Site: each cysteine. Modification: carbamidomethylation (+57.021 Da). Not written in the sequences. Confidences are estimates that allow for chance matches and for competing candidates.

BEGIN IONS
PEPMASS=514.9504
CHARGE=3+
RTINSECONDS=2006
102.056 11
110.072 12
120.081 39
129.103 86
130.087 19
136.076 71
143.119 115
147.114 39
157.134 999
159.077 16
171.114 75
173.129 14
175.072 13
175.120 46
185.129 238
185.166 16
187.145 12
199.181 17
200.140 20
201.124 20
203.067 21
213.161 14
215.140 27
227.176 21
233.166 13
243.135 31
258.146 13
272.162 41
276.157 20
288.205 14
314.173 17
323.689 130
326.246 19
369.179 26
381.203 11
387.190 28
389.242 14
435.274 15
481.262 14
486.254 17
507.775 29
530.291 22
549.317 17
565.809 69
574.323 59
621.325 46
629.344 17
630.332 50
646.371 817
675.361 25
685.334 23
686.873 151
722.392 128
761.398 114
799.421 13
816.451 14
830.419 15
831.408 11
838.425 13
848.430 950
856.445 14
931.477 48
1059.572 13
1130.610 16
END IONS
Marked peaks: 102.06 -> imm E; 129.10 -> y1-H2O; 130.09 -> y1-NH3; 143.12 -> a2; 147.11 -> y1; 171.11 -> b2; 258.15 -> y2-H2O; 276.16 -> y2; 389.24 -> y3; 530.29 -> y9(2+); 565.81 -> y10(2+); 574.32 -> y5; 621.33 -> y11-H2O(2+); 630.33 -> y11(2+); 686.87 -> y12(2+); 722.39 -> y13(2+); 799.42 -> y7-NH3; 816.45 -> y7; 856.45 -> b8; 931.48 -> y8; 1059.57 -> y9; 1130.61 -> y10
Match: VALEAKDEIGQLEK (0.99)
Mods: none
Formula: C67H115N17O24
Calculated mass: 1541.8301 Da
Mass error: -0.5 ppm
Bond coverage: 12 of 13
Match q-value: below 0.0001
Residues whose order the peaks leave open: G10-Q11

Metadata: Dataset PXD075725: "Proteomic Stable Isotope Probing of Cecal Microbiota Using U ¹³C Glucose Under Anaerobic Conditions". Proteins extracted from anaerobic cultures, FASP trypsin digestion (30 kDa filters), desalted; 1 µg peptides on XSelect CSH C18 nanoLC, 90 min gradient, Orbitrap Fusion DDA, HCD MS2 at 30,000 resolution, 5 m/z isolation window. Conditions of this sample: organism: mouse cecal microbiota; treatment: 100% U-13C glucose labelling; medium: deoxygenated M9 medium with 0.3 g/L sodium thioglycolate; setting: anaerobic incubation. Proteins were digested with trypsin. The fragmentation method was HCD, and the measurements were made on Orbitrap Fusion Lumos.